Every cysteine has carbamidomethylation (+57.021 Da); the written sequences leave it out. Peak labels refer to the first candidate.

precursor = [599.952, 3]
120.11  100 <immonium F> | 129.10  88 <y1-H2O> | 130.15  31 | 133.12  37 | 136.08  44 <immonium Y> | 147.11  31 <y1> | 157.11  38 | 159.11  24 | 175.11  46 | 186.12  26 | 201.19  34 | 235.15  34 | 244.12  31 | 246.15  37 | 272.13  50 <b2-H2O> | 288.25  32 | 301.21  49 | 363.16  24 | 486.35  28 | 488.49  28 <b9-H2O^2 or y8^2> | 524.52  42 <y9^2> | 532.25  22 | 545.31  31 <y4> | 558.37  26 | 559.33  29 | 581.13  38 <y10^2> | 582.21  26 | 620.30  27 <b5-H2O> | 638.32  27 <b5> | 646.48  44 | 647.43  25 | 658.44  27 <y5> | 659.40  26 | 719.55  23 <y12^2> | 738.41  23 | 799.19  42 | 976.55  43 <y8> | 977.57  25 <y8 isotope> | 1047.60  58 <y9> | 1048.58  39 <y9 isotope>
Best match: ECANYIAGNFINHFK (99%)
Monoisotopic mass: 1796.8304 Da; Explained intensity: 50%; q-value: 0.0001; From protein: Repulsive guidance molecule N-terminal domain-containing protein (A0A913Y2B0)

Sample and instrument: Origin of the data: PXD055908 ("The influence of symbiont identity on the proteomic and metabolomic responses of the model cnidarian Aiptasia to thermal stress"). The sample under study is from Exaiptasia diaphana. The study asks how the identity of the dinoflagellate symbiont (native Breviolum minutum versus non-native Symbiodinium microadriaticum or Durusdinium trenchii) shapes the host proteome and metabolome response of the anemone Aiptasia to heat stress. Inoculated anemones were kept at control temperature or ramped to 32 °C, with 5 replicate jars per symbiont and temperature, and the host fraction was analysed. Host fraction separated from symbionts by centrifugation, freeze-dried; proteins from metabolite-extraction pellet by filter-aided prep (SDC, reduction, alkylation, trypsin), C18 desalting; nanoLC C18 gradient, Orbitrap Fusion Lumos DDA top-20 HCD, ion-trap MS2. Sample conditions: material: host tissue fraction (symbionts removed). Digested with trypsin. The mass spectrometer used was Orbitrap Fusion Lumos, with HCD as the fragmentation method. Fragments were measured at unit resolution, so match them within 0.5 m/z.